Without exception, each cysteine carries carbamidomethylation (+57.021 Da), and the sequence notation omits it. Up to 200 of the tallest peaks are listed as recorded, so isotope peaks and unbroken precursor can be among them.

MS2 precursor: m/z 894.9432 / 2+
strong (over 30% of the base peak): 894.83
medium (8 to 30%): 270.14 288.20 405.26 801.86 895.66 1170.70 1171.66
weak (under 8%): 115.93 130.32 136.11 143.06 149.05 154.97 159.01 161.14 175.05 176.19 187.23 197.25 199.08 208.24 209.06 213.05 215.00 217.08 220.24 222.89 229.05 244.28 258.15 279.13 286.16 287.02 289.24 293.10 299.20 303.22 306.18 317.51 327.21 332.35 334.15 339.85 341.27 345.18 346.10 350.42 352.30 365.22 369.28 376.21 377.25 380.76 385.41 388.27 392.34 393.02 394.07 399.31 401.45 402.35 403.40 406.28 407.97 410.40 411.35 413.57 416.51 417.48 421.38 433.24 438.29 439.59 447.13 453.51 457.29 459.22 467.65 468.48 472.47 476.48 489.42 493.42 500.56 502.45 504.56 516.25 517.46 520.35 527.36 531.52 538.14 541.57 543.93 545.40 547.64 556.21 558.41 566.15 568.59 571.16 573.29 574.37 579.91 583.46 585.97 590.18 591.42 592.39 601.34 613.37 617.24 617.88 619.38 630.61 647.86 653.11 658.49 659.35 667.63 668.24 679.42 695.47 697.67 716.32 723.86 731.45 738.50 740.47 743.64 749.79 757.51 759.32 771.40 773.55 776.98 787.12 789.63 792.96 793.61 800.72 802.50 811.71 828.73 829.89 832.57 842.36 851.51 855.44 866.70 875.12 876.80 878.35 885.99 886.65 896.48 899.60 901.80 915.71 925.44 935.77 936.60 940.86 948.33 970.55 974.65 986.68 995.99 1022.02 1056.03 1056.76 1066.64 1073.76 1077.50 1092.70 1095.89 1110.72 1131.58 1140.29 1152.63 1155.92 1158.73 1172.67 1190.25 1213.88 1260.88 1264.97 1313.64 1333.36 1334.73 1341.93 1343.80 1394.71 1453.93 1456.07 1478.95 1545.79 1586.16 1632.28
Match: SVGPDYPSADGLINDLR (0.99)
Modified residues: none
Molecular formula: C77H121N21O28
Monoisotopic mass: 1787.8690 Da
Error: +1.6 ppm
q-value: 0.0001
Ions assigned:
- 175.05: y1
- 288.20: y2
- 403.40: y3
- 517.46: y4
- 630.61: y5
- 743.64: y6
- 800.72: y7
- 915.71: y8
- 986.68: y9
- 1073.76: y10
- 1170.70: y11
- 585.97: y11²⁺
- 667.63: y12²⁺
- 1545.79: y14
- 773.55: y14²⁺
- 801.86: y15²⁺
- 187.23: b2
- 244.28: b3
- 341.27: b4
- 619.38: b6
- 716.32: b7
- 270.14: y2-H2O
- 1152.63: y11-H2O
- 658.49: y12-H2O²⁺
- 792.96: y15-H2O²⁺
- 438.29: b5-H2O
- 601.34: b6-H2O
- 159.01: a2
- 591.42: a6
- 1131.58: a12
- 136.11: Imm-Y
- 1171.66: y11 M+1

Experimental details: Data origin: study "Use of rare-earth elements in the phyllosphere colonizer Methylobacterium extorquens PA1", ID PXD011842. The sample was sourced from Methylorubrum extorquens PA1. Experimental condition: strain: PA1; material: bacterial cells. Enzymatic digestion was performed using trypsin. Acquisition: HCD on Orbitrap Fusion. Expect fragment mass errors of up to 0.5 m/z.